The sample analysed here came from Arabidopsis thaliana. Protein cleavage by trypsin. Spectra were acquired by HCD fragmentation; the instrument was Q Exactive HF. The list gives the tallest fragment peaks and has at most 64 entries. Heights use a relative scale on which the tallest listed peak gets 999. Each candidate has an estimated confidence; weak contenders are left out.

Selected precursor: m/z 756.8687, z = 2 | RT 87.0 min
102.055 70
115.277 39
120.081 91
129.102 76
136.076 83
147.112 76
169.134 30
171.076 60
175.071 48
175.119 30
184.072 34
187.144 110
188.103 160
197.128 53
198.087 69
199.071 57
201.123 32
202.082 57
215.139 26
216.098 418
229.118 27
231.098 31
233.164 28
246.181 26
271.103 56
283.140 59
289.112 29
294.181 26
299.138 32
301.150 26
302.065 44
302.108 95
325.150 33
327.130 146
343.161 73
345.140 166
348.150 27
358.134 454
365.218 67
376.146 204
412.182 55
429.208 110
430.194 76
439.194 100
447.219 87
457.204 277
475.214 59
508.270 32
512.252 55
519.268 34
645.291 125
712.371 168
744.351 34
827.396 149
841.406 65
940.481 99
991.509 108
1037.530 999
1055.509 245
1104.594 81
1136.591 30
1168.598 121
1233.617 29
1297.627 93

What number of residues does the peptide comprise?
Residues: 13.

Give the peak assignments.
147.112: y1 +K | 365.218: y3 +FA | 512.252: y4 +M(ox) | 712.371: y6 +SL | 827.396: y7 +D | 940.481: y8 +L | 1055.509: y9 +D | 1168.598: y10 +I | 1297.627: y11 +E | 216.098: b2 +NT | 345.140: b3 +E | 129.102: y1-H2O | 201.123: y2-NH3 | 991.509: y9-CH4SO | 1104.594: y10-CH4SO | 198.087: b2-H2O | 199.071: b2-NH3 | 327.130: b3-H2O | 188.103: a2 | 102.055: imm. E | 120.081: imm. F

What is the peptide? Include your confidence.
NTEIDLDSLM(ox)FAK [0.99]

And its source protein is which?
(thale cress) hypothetical protein (AT9943_LOCUS15764, A0A7G2EXT7), residues 225 to 237 (not unique: other genes encoding it, 3).